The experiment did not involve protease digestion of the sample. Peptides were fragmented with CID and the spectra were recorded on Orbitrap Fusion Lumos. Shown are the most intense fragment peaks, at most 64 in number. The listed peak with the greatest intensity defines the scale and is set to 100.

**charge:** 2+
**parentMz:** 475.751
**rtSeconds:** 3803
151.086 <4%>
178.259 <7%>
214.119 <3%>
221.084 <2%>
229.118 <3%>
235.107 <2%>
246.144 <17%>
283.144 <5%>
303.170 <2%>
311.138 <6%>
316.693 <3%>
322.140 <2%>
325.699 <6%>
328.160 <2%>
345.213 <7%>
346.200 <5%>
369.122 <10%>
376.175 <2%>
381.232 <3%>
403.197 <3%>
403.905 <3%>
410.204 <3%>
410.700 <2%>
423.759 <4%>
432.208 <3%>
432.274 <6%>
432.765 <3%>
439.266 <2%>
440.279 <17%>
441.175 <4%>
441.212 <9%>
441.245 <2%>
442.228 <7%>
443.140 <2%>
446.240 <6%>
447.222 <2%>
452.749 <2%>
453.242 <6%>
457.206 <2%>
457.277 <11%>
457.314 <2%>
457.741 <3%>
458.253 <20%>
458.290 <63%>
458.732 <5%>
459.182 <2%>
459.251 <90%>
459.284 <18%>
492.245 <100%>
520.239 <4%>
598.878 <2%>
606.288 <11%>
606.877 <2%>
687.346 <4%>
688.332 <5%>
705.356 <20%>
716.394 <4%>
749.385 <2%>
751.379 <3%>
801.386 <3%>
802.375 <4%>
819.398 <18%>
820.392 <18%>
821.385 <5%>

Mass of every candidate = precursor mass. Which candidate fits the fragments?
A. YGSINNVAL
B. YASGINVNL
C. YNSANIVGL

Option: B; peptide: YASGINVNL.

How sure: confident
Annotation: int(NV) (214.119) | y2-NH3 (229.118) | b2 (235.107) | y2 (246.144) | b3 (322.140) | int(NVN) (328.160) | y3 (345.213) | y4-H2O (441.245) | y4-NH3 (442.228) | y4 (459.251) | b5 (492.245) | b6 (606.288) | b7-H2O (687.346) | b7-NH3 (688.332) | b7 (705.356) | y7 (716.394) | b8-H2O (801.386) | b8-NH3 (802.375) | b8 (819.398)